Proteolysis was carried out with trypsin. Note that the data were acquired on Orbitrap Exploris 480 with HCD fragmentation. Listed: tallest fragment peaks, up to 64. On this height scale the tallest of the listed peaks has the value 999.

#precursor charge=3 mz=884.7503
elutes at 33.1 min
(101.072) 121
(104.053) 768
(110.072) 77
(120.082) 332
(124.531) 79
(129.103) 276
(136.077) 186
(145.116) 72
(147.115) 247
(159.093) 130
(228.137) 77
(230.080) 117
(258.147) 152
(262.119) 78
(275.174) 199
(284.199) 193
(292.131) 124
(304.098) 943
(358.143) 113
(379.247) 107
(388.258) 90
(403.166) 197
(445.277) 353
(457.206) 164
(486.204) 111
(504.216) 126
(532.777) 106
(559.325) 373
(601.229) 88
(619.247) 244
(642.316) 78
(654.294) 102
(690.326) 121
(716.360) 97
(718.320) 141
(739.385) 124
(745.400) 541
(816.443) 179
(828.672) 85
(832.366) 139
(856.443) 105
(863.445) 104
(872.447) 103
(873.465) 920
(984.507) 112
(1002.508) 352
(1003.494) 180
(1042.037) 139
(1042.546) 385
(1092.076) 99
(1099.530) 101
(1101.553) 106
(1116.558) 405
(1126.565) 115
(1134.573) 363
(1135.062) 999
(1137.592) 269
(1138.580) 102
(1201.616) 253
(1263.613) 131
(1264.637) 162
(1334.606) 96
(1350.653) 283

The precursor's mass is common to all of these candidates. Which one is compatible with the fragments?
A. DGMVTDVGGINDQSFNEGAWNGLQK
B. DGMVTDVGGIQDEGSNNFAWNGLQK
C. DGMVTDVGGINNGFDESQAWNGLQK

A fits best. Ion types: b and y; matched: 18 for A, 13 for B and 13 for C.

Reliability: probable, 90%
Ions assigned: 304.098 -> b3, 873.465 -> y8, 104.053 -> Imm-M, 745.400 -> y6, 1116.558 -> y10, 559.325 -> y5, 445.277 -> y4, 1002.508 -> y9, 120.082 -> Imm-F, 1350.653 -> y12, 129.103 -> y1-H2O, 147.115 -> y1, 619.247 -> b6, 275.174 -> y2, 403.166 -> b4, 816.443 -> y7, 258.147 -> y2-NH3, 718.320 -> b7, 832.366 -> b9, 1263.613 -> y11, 159.093 -> Imm-W, 504.216 -> b5, 101.072 -> Imm-Q, 230.080 -> int(ND), 984.507 -> y9-H2O, 486.204 -> b5-H2O, 856.443 -> y8-NH3, 1099.530 -> y10-NH3, 388.258 -> y3, 601.229 -> b6-H2O, 262.119 -> int(FN), 228.137 -> int(IN)